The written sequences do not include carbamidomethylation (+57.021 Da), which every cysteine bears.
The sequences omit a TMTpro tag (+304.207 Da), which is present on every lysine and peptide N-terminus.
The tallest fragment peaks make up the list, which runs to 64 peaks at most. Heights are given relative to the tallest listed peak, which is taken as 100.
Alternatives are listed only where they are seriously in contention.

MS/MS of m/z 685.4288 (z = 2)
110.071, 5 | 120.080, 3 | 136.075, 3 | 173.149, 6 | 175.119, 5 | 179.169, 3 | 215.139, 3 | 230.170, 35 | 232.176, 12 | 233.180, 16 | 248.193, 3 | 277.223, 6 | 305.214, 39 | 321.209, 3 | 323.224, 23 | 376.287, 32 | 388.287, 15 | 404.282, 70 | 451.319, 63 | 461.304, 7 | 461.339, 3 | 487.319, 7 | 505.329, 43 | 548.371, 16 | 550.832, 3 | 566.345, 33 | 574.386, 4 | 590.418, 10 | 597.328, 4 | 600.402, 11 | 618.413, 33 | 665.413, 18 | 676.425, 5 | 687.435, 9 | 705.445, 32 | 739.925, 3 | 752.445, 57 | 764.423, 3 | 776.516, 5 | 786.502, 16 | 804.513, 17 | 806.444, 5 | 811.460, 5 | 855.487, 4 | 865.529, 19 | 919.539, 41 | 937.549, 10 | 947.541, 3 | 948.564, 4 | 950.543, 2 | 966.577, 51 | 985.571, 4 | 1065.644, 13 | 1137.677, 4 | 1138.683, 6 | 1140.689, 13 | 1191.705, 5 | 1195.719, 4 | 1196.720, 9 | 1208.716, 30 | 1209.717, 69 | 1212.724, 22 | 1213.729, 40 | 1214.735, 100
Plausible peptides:
#1 VTISVDK | 0.90
#2 VTLSVDK | 0.10
The I/L forms fit the peaks equally well.
Monoisotopic mass: 1368.8474 Da | Observed mass: 1368.843 Da | Stretches of unproven order: none
Interpreted peaks, assuming the first: 404.282 -> b1 | 451.319 -> y1 | 752.445 -> y4 | 966.577 -> y6 | 505.329 -> b2 | 919.539 -> b6 | 305.214 -> whole tag | 618.413 -> b3 | 566.345 -> y2 | 376.287 -> a1 | 705.445 -> b4 | 865.529 -> y5 | 665.413 -> y3 | 804.513 -> b5 | 786.502 -> b5-18 | 600.402 -> b3-18 | 590.418 -> a3 | 687.435 -> b4-18 | 487.319 -> b2-18 | 676.425 -> precursor-18^2 | 776.516 -> a5 | 948.564 -> y6-18 | 215.139 -> internal TI

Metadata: Organism(s): Homo sapiens. Cleaved with trypsin. Instrument: Orbitrap Exploris 480; fragmentation: HCD.